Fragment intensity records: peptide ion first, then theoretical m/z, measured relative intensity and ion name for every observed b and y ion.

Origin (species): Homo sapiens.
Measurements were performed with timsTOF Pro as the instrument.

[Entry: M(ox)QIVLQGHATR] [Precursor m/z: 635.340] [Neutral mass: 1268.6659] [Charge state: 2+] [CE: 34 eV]
Mz: 276.101, rel: 91, assignment: b2; Mz: 276.167, rel: 53, assignment: y2; Mz: 347.204, rel: 38, assignment: y3; Mz: 389.185, rel: 100, assignment: b3; Mz: 484.263, rel: 52, assignment: y4; Mz: 488.254, rel: 60, assignment: b4;
Mz: 541.284, rel: 50, assignment: y5; Mz: 601.338, rel: 83, assignment: b5; Mz: 669.343, rel: 48, assignment: y6; Mz: 782.427, rel: 94, assignment: y7; Mz: 881.495, rel: 75, assignment: y8; Mz: 994.579, rel: 42, assignment: y9;
Mz: 1122.638, rel: 55, assignment: y10

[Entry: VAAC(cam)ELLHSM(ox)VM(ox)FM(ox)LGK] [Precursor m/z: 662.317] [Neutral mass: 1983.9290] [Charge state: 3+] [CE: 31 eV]
Mz: 242.150, rel: 35, assignment: b3; Mz: 317.218, rel: 16, assignment: y3; Mz: 402.181, rel: 28, assignment: b4; Mz: 447.729, rel: 30, assignment: b8^2; Mz: 464.254, rel: 22, assignment: y4; Mz: 531.223, rel: 31, assignment: b5;
Mz: 546.250, rel: 29, assignment: y9^2; Mz: 564.762, rel: 37, assignment: b10^2; Mz: 611.322, rel: 33, assignment: y5; Mz: 614.780, rel: 52, assignment: y10^2; Mz: 644.307, rel: 29, assignment: b6; Mz: 671.322, rel: 62, assignment: y11^2;
Mz: 727.864, rel: 44, assignment: y12^2; Mz: 758.358, rel: 49, assignment: y6; Mz: 761.349, rel: 24, assignment: b13^2; Mz: 792.385, rel: 19, assignment: y13^2; Mz: 834.866, rel: 22, assignment: b14^2; Mz: 857.426, rel: 27, assignment: y7;
Mz: 872.400, rel: 50, assignment: y14^2; Mz: 891.408, rel: 17, assignment: b15^2; Mz: 907.919, rel: 74, assignment: y15^2; Mz: 943.438, rel: 100, assignment: y16^2; Mz: 1004.461, rel: 39, assignment: y8; Mz: 1091.493, rel: 26, assignment: y9;
Mz: 1128.518, rel: 25, assignment: b10; Mz: 1228.552, rel: 19, assignment: y10

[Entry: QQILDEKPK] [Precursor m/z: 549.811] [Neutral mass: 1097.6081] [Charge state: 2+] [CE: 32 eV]
Mz: 244.166, rel: 100, assignment: y2; Mz: 372.261, rel: 63, assignment: y3; Mz: 501.303, rel: 33, assignment: y4; Mz: 598.320, rel: 30, assignment: b5; Mz: 616.330, rel: 81, assignment: y5; Mz: 727.362, rel: 18, assignment: b6;
Mz: 729.414, rel: 19, assignment: y6; Mz: 842.498, rel: 7, assignment: y7; Mz: 952.510, rel: 26, assignment: b8

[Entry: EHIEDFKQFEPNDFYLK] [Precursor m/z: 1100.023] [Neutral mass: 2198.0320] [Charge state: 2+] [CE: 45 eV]
Mz: 267.109, rel: 100, assignment: b2; Mz: 380.193, rel: 32, assignment: b3; Mz: 423.260, rel: 34, assignment: y3; Mz: 509.235, rel: 60, assignment: b4; Mz: 570.329, rel: 58, assignment: y4; Mz: 624.262, rel: 47, assignment: b5;
Mz: 685.356, rel: 19, assignment: y5; Mz: 771.331, rel: 46, assignment: b6; Mz: 799.398, rel: 46, assignment: y6; Mz: 896.451, rel: 42, assignment: y7; Mz: 899.426, rel: 17, assignment: b7; Mz: 1025.494, rel: 23, assignment: y8;
Mz: 1027.484, rel: 45, assignment: b8; Mz: 1172.562, rel: 9, assignment: y9; Mz: 1174.553, rel: 42, assignment: b9; Mz: 1300.621, rel: 36, assignment: y10

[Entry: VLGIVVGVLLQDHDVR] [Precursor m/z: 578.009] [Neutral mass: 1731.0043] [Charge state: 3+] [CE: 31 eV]
Mz: 213.160, rel: 61, assignment: b2; Mz: 270.181, rel: 100, assignment: b3; Mz: 274.187, rel: 34, assignment: y2; Mz: 383.265, rel: 51, assignment: b4; Mz: 389.214, rel: 39, assignment: y3; Mz: 482.334, rel: 20, assignment: b5;
Mz: 498.267, rel: 37, assignment: y8^2; Mz: 526.273, rel: 30, assignment: y4; Mz: 576.312, rel: 43, assignment: y10^2; Mz: 581.402, rel: 35, assignment: b6; Mz: 625.846, rel: 73, assignment: y11^2; Mz: 638.424, rel: 22, assignment: b7;
Mz: 641.300, rel: 52, assignment: y5; Mz: 675.380, rel: 63, assignment: y12^2; Mz: 760.433, rel: 42, assignment: y14^2; Mz: 769.359, rel: 56, assignment: y6; Mz: 816.975, rel: 56, assignment: y15^2; Mz: 882.443, rel: 44, assignment: y7;
Mz: 995.527, rel: 29, assignment: y8; Mz: 1151.617, rel: 43, assignment: y10; Mz: 1250.685, rel: 29, assignment: y11

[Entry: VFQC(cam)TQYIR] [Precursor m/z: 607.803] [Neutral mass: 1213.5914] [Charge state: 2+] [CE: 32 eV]
Mz: 247.144, rel: 21, assignment: b2; Mz: 288.203, rel: 45, assignment: y2; Mz: 375.203, rel: 12, assignment: b3; Mz: 451.266, rel: 53, assignment: y3; Mz: 579.325, rel: 86, assignment: y4; Mz: 680.373, rel: 65, assignment: y5;
Mz: 764.340, rel: 39, assignment: b6; Mz: 840.403, rel: 100, assignment: y6; Mz: 968.462, rel: 93, assignment: y7; Mz: 1115.530, rel: 11, assignment: y8

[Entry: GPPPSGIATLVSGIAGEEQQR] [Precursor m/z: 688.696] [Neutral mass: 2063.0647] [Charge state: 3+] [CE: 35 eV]
Mz: 303.178, rel: 19, assignment: y2; Mz: 349.187, rel: 3, assignment: b4; Mz: 409.194, rel: 15, assignment: y7^2; Mz: 431.236, rel: 46, assignment: y3; Mz: 436.219, rel: 8, assignment: b5; Mz: 465.736, rel: 17, assignment: y8^2;
Mz: 493.241, rel: 14, assignment: b6; Mz: 537.762, rel: 25, assignment: y10^2; Mz: 560.279, rel: 31, assignment: y4; Mz: 606.325, rel: 13, assignment: b7; Mz: 677.362, rel: 19, assignment: b8; Mz: 689.321, rel: 36, assignment: y5;
Mz: 746.343, rel: 100, assignment: y6; Mz: 778.409, rel: 16, assignment: b9; Mz: 786.423, rel: 6, assignment: y15^2; Mz: 817.380, rel: 72, assignment: y7; Mz: 891.493, rel: 39, assignment: b10; Mz: 930.464, rel: 9, assignment: y8;
Mz: 955.503, rel: 15, assignment: y19^2; Mz: 987.485, rel: 29, assignment: y9; Mz: 990.562, rel: 10, assignment: b11; Mz: 1074.517, rel: 18, assignment: y10; Mz: 1077.594, rel: 16, assignment: b12; Mz: 1134.615, rel: 18, assignment: b13;
Mz: 1173.586, rel: 8, assignment: y11; Mz: 1247.699, rel: 15, assignment: b14; Mz: 1286.670, rel: 3, assignment: y12; Mz: 1387.718, rel: 13, assignment: y13

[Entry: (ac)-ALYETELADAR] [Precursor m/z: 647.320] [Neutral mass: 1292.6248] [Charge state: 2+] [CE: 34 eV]
Mz: 432.220, rel: 100, assignment: y4; Mz: 545.304, rel: 79, assignment: y5; Mz: 674.347, rel: 51, assignment: y6; Mz: 749.335, rel: 67, assignment: b6; Mz: 775.394, rel: 92, assignment: y7; Mz: 904.437, rel: 72, assignment: y8;
Mz: 933.456, rel: 44, assignment: b8; Mz: 1067.500, rel: 59, assignment: y9; Mz: 1180.584, rel: 97, assignment: y10

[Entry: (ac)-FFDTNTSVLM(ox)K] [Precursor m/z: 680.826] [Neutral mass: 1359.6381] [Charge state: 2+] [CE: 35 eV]
Mz: 294.148, rel: 75, assignment: y2; Mz: 337.155, rel: 62, assignment: b2; Mz: 407.232, rel: 100, assignment: y3; Mz: 452.182, rel: 84, assignment: b3; Mz: 506.301, rel: 54, assignment: y4; Mz: 553.229, rel: 59, assignment: b4;
Mz: 593.333, rel: 79, assignment: y5; Mz: 667.272, rel: 37, assignment: b5; Mz: 694.380, rel: 58, assignment: y6; Mz: 768.320, rel: 45, assignment: b6; Mz: 808.423, rel: 50, assignment: y7; Mz: 909.471, rel: 51, assignment: y8;
Mz: 1024.498, rel: 78, assignment: y9; Mz: 1171.566, rel: 43, assignment: y10

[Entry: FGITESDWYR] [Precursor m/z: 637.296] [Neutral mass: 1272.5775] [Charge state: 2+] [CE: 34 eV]
Mz: 318.181, rel: 32, assignment: b3; Mz: 338.182, rel: 41, assignment: y2; Mz: 419.229, rel: 30, assignment: b4; Mz: 524.262, rel: 39, assignment: y3; Mz: 548.271, rel: 15, assignment: b5; Mz: 635.304, rel: 9, assignment: b6;
Mz: 639.289, rel: 48, assignment: y4; Mz: 726.321, rel: 30, assignment: y5; Mz: 855.363, rel: 89, assignment: y6; Mz: 956.411, rel: 100, assignment: y7; Mz: 1069.495, rel: 4, assignment: y8; Mz: 1126.516, rel: 4, assignment: y9

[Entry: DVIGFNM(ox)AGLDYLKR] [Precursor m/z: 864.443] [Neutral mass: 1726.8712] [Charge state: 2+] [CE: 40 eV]
Mz: 215.103, rel: 22, assignment: b2; Mz: 328.187, rel: 77, assignment: b3; Mz: 385.208, rel: 66, assignment: b4; Mz: 416.298, rel: 54, assignment: y3; Mz: 532.277, rel: 33, assignment: b5; Mz: 579.361, rel: 76, assignment: y4;
Mz: 646.320, rel: 100, assignment: b6; Mz: 694.388, rel: 20, assignment: y5; Mz: 793.355, rel: 37, assignment: b7; Mz: 807.472, rel: 24, assignment: y6; Mz: 864.392, rel: 53, assignment: b8; Mz: 864.494, rel: 76, assignment: y7;
Mz: 935.531, rel: 45, assignment: y8; Mz: 1082.566, rel: 10, assignment: y9; Mz: 1196.609, rel: 65, assignment: y10; Mz: 1343.678, rel: 36, assignment: y11; Mz: 1400.699, rel: 11, assignment: y12